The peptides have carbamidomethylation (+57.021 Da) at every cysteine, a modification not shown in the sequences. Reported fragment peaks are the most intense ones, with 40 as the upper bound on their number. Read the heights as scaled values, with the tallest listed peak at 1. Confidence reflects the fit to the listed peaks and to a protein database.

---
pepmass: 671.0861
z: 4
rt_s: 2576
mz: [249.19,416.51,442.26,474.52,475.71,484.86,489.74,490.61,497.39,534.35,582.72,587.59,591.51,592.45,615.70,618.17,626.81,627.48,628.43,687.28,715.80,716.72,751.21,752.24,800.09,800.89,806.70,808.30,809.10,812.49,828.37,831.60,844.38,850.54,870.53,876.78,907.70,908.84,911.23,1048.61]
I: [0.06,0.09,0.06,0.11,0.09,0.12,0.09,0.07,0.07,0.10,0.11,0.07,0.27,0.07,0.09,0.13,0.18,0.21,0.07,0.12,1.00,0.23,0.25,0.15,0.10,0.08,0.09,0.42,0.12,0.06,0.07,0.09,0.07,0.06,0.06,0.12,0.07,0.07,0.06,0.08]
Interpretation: (-17.03)-QHTQHFSFANAGASNRDELLSIVR, probability 90%
PTMs: cyclisation to pyroglutamate on the N-terminus; Chemical formula: C116H177N37O37; Calculated mass: 2680.3106 Da; Precursor mass error: +1.7 ppm; Intensity explained: 49%; Backbone bonds with an ion: 7 of 23; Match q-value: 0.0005; Protein: ADP-ribosylation factor GTPase-activating protein effector protein 1 (AGE1, Q04412); Position in protein: 154-177
Assignments:
b2: 249.19
y4: 474.52
b9++: 534.35
y5: 587.59
b10++: 591.51
b11++: 626.81
y12++: 687.28
y13++: 715.80
y14++: 751.21
y15++: 808.30
y7-NH3: 812.49

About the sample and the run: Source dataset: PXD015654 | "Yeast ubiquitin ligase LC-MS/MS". The sample derives from Saccharomyces cerevisiae. The study screens for substrates of the yeast ubiquitin ligase Hrt3 (F-box subunit of the SCF complex) by combining SILAC quantitative proteomics with Hrt3 overexpression and knockout. Light- and heavy-labelled cultures are mixed, and ubiquitin conjugates or total lysates are separated by SDS-PAGE into gel slices for LC-MS/MS. Protease: trypsin. The instrument was LTQ Orbitrap Velos, and the fragmentation method was CID. Fragment masses are of low resolution, good to about 0.5 m/z.